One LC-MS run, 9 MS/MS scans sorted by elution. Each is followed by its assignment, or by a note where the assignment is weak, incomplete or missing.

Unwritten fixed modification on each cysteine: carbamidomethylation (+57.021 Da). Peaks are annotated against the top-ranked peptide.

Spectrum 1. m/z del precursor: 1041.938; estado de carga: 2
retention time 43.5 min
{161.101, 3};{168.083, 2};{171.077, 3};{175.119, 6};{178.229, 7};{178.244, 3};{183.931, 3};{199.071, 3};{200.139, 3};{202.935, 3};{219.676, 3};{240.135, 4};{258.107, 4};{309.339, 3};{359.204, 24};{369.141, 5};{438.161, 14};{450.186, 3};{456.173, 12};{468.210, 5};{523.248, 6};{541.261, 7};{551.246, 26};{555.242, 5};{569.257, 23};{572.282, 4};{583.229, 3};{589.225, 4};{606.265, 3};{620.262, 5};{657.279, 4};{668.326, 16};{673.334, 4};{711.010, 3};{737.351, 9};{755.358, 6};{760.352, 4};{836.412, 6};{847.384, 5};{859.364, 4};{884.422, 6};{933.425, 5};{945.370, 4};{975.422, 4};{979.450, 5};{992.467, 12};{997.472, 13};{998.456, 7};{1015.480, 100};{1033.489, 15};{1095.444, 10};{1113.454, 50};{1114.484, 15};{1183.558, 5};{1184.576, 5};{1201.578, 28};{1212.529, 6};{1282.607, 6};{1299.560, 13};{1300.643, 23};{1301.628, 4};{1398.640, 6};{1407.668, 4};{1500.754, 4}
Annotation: 175.119 = y1 | 359.204 = y3 | 583.229 = y5 | 945.370 = y9 | 1113.454 = y11 | 1212.529 = y12 | 1299.560 = y13 | 1398.640 = y14 | 572.282 = y6-H3PO4 | 673.334 = y7-H3PO4 | 847.384 = y9-H3PO4 | 1015.480 = y11-H3PO4 | 1095.444 = y11-H2O | 1201.578 = y13-H3PO4 | 1300.643 = y14-H3PO4 | 171.077 = b2-H3PO4 | 258.107 = b3-H3PO4
First choice: TS[+79.9663]SESIVSVPASSTSGS[+79.9663]PSR, 0.50; else TSS[+79.9663]ESIVSVPASSTSGS[+79.9663]PSR, 0.25; else T[+79.9663]SSESIVSVPASSTSGS[+79.9663]PSR, 0.15
Species: Mus musculus

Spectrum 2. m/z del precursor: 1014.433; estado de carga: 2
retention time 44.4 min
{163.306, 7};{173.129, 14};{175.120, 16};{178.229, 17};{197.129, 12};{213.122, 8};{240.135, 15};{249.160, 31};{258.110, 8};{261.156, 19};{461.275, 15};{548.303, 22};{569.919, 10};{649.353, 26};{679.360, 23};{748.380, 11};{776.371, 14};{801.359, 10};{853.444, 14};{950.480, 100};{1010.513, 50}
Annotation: 261.156 = y3 | 461.275 = y5 | 548.303 = y6 | 649.353 = y7 | 1010.513 = y10 | 249.160 = a2
First choice: YLQDDTS[+79.9663]DPTYTSSLGGK, 0.40; else YLQDDT[+79.9663]SDPTYTSSLGGK, 0.35; else Y[+79.9663]LQDDTSDPTYTSSLGGK, 0.10
Species: Mus musculus

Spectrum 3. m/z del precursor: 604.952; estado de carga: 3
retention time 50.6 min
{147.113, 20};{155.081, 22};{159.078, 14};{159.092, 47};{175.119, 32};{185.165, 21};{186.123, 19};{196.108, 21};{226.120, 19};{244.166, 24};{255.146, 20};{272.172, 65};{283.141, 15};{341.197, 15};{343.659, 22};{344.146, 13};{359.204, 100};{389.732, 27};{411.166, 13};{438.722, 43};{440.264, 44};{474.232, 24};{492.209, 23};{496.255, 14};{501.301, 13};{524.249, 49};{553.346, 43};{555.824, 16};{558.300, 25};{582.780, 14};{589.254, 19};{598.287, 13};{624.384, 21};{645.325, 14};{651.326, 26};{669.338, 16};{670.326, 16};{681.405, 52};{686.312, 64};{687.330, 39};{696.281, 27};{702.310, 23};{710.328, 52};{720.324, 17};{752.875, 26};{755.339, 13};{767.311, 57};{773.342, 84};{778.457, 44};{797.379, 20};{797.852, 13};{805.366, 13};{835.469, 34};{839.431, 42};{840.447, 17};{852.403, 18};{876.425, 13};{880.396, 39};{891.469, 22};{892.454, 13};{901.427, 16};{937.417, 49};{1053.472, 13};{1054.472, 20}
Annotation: 175.119 = y1 | 272.172 = y2 | 651.326 = y5 | 438.722 = y8^2+ | 696.281 = b6 | 767.311 = b7 | 880.396 = b8 | 937.417 = b9 | 255.146 = y2-NH3 | 341.197 = y3-H3PO4 | 440.264 = y4-H3PO4 | 553.346 = y5-H3PO4 | 624.384 = y6-H3PO4 | 681.405 = y7-H3PO4 | 778.457 = y8-H3PO4 | 389.732 = y8-H3PO4^2+ | 155.081 = b2-H2O | 669.338 = b7-H3PO4 | 852.403 = a8 | 226.120 = int PGA | 283.141 = int GPGA
First choice: ATRS[+79.9663]AEALGPGALVS[+79.9663]PR, 0.55; else AT[+79.9663]RSAEALGPGALVS[+79.9663]PR, 0.45
Species: Mus musculus

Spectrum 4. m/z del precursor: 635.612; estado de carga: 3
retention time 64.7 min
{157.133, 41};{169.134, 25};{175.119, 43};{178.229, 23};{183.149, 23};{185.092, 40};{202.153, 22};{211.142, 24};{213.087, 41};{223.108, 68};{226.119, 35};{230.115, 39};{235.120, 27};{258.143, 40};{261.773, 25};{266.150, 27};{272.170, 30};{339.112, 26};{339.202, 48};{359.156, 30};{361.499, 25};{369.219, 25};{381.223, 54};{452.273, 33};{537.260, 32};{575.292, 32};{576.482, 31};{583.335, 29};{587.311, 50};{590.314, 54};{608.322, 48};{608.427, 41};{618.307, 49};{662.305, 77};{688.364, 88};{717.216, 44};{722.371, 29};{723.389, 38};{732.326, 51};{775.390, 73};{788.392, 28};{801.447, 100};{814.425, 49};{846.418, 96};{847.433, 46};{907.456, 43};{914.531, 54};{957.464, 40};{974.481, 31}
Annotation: 662.305 = y5 | 775.390 = y6 | 846.418 = y7 | 974.481 = y8 | 717.216 = b6 | 258.143 = y2-H2O | 957.464 = y8-NH3 | 732.326 = b7-H3PO4
First choice: S[+79.9663]YSSPDITQALQEEEK, 0.35; else SY[+79.9663]SSPDITQALQEEEK, 0.30; else SYSS[+79.9663]PDITQALQEEEK, 0.20
Species: Mus musculus

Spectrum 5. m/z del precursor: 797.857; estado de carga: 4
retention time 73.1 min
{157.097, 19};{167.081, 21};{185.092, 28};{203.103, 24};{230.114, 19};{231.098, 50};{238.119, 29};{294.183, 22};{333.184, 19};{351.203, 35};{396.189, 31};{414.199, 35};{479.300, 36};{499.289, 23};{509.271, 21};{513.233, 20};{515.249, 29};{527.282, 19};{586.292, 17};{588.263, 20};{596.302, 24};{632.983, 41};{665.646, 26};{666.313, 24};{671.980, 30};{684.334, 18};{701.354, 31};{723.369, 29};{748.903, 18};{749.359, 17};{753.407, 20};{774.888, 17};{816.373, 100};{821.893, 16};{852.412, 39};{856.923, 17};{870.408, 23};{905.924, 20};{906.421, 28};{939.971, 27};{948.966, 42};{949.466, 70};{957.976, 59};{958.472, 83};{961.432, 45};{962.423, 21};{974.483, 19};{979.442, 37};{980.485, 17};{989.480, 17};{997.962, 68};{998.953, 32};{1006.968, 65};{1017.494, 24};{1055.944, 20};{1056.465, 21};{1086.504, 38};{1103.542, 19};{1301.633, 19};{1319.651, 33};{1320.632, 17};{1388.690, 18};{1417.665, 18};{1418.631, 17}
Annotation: 294.183 = y2 | 351.203 = y3 | 479.300 = y4 | 723.369 = y6 | 852.412 = y7 | 1055.944 = y19^2+ | 231.098 = b2 | 588.263 = b6 | 701.354 = b7 | 816.373 = b8 | 979.442 = b9 | 1319.651 = y12-H2O | 1320.632 = y12-NH3 | 1006.968 = y19-H3PO4^2+ | 513.233 = b5-H2O | 961.432 = b9-H2O | 962.423 = b9-NH3 | 203.103 = a2 | 230.114 = int AGT | 414.199 = int QGLD
First choice: TEATQGLDYVPS[+79.9663]AGTIS[+79.9663]PTSSLEEDKGFK, 0.15; else TEATQGLDYVPSAGTIS[+79.9663]PTS[+79.9663]SLEEDKGFK, 0.15; else TEATQGLDYVPSAGT[+79.9663]IS[+79.9663]PTSSLEEDKGFK, 0.10; else TEATQGLDYVPSAGTIS[+79.9663]PT[+79.9663]SSLEEDKGFK, 0.10

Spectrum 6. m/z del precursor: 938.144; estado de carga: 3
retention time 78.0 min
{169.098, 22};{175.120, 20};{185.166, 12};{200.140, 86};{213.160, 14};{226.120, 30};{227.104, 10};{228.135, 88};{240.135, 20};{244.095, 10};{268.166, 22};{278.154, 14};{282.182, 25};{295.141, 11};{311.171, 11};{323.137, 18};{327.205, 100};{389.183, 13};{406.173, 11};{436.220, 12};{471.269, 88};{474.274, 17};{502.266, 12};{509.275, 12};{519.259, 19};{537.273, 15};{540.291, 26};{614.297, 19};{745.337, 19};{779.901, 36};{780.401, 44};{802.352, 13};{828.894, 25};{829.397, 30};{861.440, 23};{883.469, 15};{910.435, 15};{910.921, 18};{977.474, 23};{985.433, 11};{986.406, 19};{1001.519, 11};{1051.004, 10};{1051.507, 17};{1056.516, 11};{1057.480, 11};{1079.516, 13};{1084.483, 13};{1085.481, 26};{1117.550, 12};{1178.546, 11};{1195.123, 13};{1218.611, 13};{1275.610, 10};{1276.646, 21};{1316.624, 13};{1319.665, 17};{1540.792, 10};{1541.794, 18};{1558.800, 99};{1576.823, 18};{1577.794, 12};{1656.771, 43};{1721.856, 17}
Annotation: 175.120 = y1 | 471.269 = y4 | 1316.624 = y11 | 1656.771 = y15 | 828.894 = y15^2+ | 910.435 = y16^2+ | 1051.004 = y19^2+ | 1079.516 = y20^2+ | 228.135 = b2 | 327.205 = b3 | 1319.665 = b25^2+ | 540.291 = y5-H3PO4 | 883.469 = y8-H3PO4 | 1218.611 = y11-H3PO4 | 1558.800 = y15-H3PO4 | 779.901 = y15-H3PO4^2+ | 1721.856 = y16-H3PO4 | 861.440 = y16-H3PO4^2+ | 1178.546 = y22-NH3^2+ | 1275.610 = b24-NH3^2+ | 200.140 = a2 | 169.098 = int PA | 185.166 = int LV-CO | 213.160 = int LV | 226.120 = int PQ | 240.135 = int PAA | 282.182 = int PAL | 780.401 = y15-H3PO4^2+ iso1 | 829.397 = y15^2+ iso1 | 1051.507 = y19^2+ iso1
First choice: NLVLTNGPALYPAATTSFSQKS[+79.9663]PQAR, 0.90
Explained intensity: 66%
Backbone bonds with an ion: 9 of 25
Species: Mus musculus
Order taken from the database: N1-L2, L4-N6, P8-L10, P12-T15, T16-S22, P23-A25

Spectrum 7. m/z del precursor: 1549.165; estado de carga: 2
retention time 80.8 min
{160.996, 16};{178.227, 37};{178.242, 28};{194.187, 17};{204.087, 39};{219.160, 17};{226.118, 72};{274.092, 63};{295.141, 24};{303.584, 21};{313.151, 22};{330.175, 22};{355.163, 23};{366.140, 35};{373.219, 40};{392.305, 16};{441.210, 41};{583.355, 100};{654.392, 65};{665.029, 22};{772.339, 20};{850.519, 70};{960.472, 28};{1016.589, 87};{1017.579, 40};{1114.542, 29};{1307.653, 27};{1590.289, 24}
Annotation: 373.219 = y3 | 583.355 = y5 | 654.392 = y6 | 850.519 = y8 | 1016.589 = y10-H3PO4 | 295.141 = int PQS-H2O | 313.151 = int PQS | 355.163 = int PQE | 441.210 = int PQSQ
First choice: EMAPQSQPQEELEMGS[+79.9663]MPS[+79.9663]PVAPLPTR, 0.55

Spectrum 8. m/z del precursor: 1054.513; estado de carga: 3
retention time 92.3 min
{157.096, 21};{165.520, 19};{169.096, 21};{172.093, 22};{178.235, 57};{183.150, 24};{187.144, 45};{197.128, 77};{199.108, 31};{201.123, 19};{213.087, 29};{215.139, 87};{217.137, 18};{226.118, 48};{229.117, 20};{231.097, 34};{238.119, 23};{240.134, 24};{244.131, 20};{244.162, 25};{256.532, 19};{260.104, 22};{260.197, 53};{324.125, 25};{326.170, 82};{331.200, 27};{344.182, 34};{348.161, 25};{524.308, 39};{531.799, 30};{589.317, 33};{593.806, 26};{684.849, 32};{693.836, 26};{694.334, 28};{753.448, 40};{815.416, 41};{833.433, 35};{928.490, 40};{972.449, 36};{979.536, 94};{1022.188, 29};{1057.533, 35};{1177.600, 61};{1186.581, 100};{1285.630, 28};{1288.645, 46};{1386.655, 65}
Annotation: 260.197 = y2 | 524.308 = y4 | 753.448 = y6 | 979.536 = y8 | 215.139 = b2 | 344.182 = b3 | 815.416 = b7 | 928.490 = b8 | 1057.533 = b9 | 1186.581 = b10 | 593.806 = b10^2+ | 1285.630 = b11 | 531.799 = y9-H3PO4^2+ | 1177.600 = y10-H3PO4 | 589.317 = y10-H3PO4^2+ | 197.128 = b2-H2O | 326.170 = b3-H2O | 684.849 = b12-H2O^2+ | 187.144 = a2 | 201.123 = int VT | 213.087 = int TE-H2O | 229.117 = int LD | 231.097 = int TE | 244.131 = int DK | 260.104 = int MQ
First choice: ITELDKDLEEVTMQLQDT[+79.9663]PEKTTYIK, 0.98
Explained intensity: 62%
Backbone bonds with an ion: 11 of 25
Species: Mus musculus
Order taken from the database: I1-T2, L4-D7, T12-T18, P19-E20, K21-T22, T23-Y24, I25-K26

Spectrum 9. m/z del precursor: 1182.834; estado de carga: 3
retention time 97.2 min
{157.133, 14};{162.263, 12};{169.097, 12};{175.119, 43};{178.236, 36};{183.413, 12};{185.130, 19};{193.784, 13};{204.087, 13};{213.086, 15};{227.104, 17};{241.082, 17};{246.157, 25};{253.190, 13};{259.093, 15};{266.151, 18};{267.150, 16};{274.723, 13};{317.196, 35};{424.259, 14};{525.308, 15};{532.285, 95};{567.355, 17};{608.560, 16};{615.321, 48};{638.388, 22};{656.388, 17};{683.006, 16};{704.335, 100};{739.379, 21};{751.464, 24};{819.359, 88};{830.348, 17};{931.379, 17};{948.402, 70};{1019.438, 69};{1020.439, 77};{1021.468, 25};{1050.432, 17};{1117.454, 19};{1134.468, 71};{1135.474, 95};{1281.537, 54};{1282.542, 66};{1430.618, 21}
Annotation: 175.119 = y1 | 246.157 = y2 | 317.196 = y3 | 532.285 = y5 | 704.335 = y7 | 819.359 = y8 | 948.402 = y9 | 1019.438 = y10 | 1134.468 = y11 | 1281.537 = y12 | 185.130 = b2 | 931.379 = y9-NH3 | 1117.454 = y11-NH3 | 525.308 = b6-H3PO4 | 638.388 = b7-H3PO4 | 751.464 = b8-H3PO4 | 157.133 = a2 | 241.082 = int EE-H2O | 259.093 = int EE | 1020.439 = y10 iso1 | 1135.474 = y11 iso1 | 1282.542 = y12 iso1
First choice: ALLGTS[+79.9663]LLLDGVES[+79.9663]ESDEEFFDAEDGDSQAAR, 0.25; else ALLGTS[+79.9663]LLLDGVESES[+79.9663]DEEFFDAEDGDSQAAR, 0.25; else ALLGTSLLLDGVES[+79.9663]ES[+79.9663]DEEFFDAEDGDSQAAR, 0.20; else ALLGT[+79.9663]SLLLDGVES[+79.9663]ESDEEFFDAEDGDSQAAR, 0.10

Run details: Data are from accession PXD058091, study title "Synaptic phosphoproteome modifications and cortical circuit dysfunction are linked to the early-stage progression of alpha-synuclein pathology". Taxon: Mus musculus. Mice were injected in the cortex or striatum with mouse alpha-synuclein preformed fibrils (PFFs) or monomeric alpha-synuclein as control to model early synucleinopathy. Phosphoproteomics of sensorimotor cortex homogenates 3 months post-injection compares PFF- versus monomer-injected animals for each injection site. Cortex homogenized in ammonium bicarbonate with inhibitors, acetone precipitated, reduced/alkylated (iodoethanol), barocycler trypsin digestion, C18 desalting, PolyMAC phosphopeptide enrichment; nanoLC C18 160-min gradient, Orbitrap Fusion Lumos DDA HCD. The sample: strain: C57; material: sensorimotor cortex homogenate; treatment: monomeric alpha-synuclein (control); time: 3 months post-injection; extract: phosphopeptide enrichment (PolyMAC). Proteins were subjected to digestion with trypsin. Fragmentation was carried out by HCD, with Orbitrap Fusion Lumos as the instrument.